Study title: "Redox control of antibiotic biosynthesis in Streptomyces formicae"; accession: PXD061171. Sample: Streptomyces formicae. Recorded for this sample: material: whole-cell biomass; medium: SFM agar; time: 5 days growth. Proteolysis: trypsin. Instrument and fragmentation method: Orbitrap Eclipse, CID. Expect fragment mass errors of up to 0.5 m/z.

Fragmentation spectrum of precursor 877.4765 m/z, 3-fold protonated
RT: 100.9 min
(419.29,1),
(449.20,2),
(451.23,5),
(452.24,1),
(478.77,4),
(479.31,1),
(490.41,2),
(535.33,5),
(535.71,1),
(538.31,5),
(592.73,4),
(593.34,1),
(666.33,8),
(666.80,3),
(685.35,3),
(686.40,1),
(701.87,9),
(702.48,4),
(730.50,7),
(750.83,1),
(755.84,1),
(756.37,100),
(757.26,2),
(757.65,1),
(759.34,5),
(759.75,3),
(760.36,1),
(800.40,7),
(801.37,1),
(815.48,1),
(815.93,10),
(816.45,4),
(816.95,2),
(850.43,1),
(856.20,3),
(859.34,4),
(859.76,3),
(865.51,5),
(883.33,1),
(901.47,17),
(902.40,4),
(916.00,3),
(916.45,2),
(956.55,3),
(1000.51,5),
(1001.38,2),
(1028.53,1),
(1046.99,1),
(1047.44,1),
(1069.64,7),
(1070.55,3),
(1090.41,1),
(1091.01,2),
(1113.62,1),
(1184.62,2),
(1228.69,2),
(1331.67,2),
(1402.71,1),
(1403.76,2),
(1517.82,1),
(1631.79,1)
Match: (+304.21)-NAPQQLIDFADLVTDM(+15.99)SK(+304.21) [0.90]
Modified residues: a TMTpro tag on the N-terminus, oxidation on M16 and a TMTpro tag on K18
Molecular formula: C103[13C]14H190N24[15N]4O37S
Explained intensity: 39%
Bonds covered: 12 of 17
Source protein: Cob(I)alamin adenosyltransferase (KY5_1770, A0A291Q5H5)
Position in protein: 168-185
Order not shown by the fragments: A2-L6, D8-F9
Ion assignments:
538.31  y2
685.35  y3
800.40  y4
901.47  y5
1000.51  y6
419.29  b1
956.55  b6
478.77  b6^2+
1069.64  b7
535.33  b7^2+
1331.67  b9
666.33  b9^2+
1402.71  b10
701.87  b10^2+
1517.82  b11
759.34  b11^2+
815.93  b12^2+
865.51  b13^2+
916.00  b14^2+
1091.01  b17^2+
686.40  y3 isotope
801.37  y4 isotope
902.40  y5 isotope
1001.38  y6 isotope
1070.55  b7 isotope